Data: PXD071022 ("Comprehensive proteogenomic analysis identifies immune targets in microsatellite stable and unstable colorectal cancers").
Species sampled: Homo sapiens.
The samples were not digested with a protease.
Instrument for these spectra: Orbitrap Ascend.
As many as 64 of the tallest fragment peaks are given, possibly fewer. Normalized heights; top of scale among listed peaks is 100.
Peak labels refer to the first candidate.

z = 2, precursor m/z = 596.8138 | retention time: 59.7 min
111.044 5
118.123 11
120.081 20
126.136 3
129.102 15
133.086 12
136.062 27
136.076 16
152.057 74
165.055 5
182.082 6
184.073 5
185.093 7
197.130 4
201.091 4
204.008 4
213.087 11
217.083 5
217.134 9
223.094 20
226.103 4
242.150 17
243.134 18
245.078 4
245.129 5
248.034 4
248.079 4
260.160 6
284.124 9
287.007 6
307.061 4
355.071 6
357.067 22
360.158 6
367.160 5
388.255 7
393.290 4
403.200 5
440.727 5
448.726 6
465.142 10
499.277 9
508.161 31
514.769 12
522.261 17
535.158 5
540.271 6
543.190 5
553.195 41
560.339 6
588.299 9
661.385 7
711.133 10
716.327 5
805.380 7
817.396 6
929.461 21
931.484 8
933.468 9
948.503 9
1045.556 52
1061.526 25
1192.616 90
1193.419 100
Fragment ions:
y2 +QL 260.160
y3 +K 388.255
y5 +TA 560.339
y6 +T 661.385
y9 +DAT 948.503
y10 +P 1045.556
b2 +FP 245.129
b3 +D 360.158
b8 805.380
b9 +K 933.468
b10 +Q 1061.526
y2-18 242.150
y2-17 243.134
y9-17 931.484
y10-17(2+) 514.769
b7-18 716.327
b10-18(2+) 522.261
a2 217.134
prec-17(2+) 588.299
prec 1192.616
PDA internal 284.124
imm. F 120.081
Candidate: FPDATTTAKQL
Confidence in the match: secure, 99%
PTMs: none
Calculated monoisotopic mass: 1191.6136 Da
Error: -0.4 ppm
Explained intensity: 39%
Cleavages seen: 8 of 10
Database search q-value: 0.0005
Protein match: Beta/gamma crystallin domain-containing protein 1 (CRYBG1, Q9Y4K1)
Protein's organism: Homo sapiens
Observed mass: 1191.613 Da
Order not shown by the fragments: A4-T5, T7-A8